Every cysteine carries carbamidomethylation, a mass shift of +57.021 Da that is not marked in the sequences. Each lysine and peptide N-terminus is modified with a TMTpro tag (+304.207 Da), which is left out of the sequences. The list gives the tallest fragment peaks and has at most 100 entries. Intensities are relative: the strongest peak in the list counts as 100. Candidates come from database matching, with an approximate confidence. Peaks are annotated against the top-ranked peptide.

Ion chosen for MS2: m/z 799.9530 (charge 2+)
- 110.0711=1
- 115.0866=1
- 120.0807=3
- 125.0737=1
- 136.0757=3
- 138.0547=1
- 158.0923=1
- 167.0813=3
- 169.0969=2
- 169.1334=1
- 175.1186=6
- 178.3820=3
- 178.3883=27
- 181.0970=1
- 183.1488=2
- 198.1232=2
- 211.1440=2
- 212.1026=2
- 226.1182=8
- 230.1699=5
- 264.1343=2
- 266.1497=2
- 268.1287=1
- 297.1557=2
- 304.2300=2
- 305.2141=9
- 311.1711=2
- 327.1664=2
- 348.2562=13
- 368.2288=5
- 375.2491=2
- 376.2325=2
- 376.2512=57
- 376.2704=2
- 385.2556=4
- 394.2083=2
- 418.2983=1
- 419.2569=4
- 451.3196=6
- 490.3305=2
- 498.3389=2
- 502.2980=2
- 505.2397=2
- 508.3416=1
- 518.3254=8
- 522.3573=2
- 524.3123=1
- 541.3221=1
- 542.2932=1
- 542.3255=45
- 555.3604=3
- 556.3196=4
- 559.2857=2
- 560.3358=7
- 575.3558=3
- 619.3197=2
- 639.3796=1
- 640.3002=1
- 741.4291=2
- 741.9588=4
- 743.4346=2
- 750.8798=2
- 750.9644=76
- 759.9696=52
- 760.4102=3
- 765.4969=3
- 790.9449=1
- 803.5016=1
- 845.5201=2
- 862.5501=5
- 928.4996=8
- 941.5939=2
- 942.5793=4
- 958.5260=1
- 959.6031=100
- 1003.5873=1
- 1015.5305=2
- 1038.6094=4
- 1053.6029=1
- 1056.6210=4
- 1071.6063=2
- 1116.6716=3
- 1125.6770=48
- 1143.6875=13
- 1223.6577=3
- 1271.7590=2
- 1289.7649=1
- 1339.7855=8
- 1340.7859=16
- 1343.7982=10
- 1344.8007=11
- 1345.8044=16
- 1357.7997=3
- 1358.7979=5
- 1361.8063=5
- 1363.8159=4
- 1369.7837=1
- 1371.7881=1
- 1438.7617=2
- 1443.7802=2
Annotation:
mz,ion
158.09,y1-17
175.12,y1
183.15,internal-PL-28
211.14,internal-PL
305.21,whole tag
348.26,a1
368.23,y3-17
376.25,b1
385.26,y3
498.34,y4
542.33,b3-98
555.36,y5
575.36,internal-PPPLGL
639.38,b4-98
640.30,b3
750.96,precursor-98^2+
765.50,y7
790.94,precursor-18^2+
845.52,y8-17
862.55,y8
942.58,y9-17
959.60,y9
1003.59,b8-98
1116.67,b9-98
1125.68,y11-98
1223.66,y11
Top hit: APS[Phospho]PPPLGLPLR, near certain
PTMs: phosphorylation on S3 | Calculated mass: 1597.8918 Da | Mass error: -0.2 ppm | Bonds covered: 8 of 11 | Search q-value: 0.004 | Precursor neutral mass: 1597.891 Da | Termini: one end was not made by the enzyme | Order not fixed by the main ion series: P2-S3, P6-L7, P10-L11

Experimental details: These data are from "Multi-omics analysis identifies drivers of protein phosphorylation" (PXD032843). The sample derives from Mus musculus. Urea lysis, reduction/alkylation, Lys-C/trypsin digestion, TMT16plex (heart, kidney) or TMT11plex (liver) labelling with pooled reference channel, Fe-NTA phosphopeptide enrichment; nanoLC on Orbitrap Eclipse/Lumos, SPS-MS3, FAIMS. Sample details: strain: Collaborative Cross strains (mixed in multiplex); material: kidney; treatment: fasted 6 hours; extract: Fe-NTA phosphopeptide enrichment; multiplexed samples: male and female mice of 58 Collaborative Cross strains plus pooled reference. Digestion: Lys-C. Fragmentation = HCD.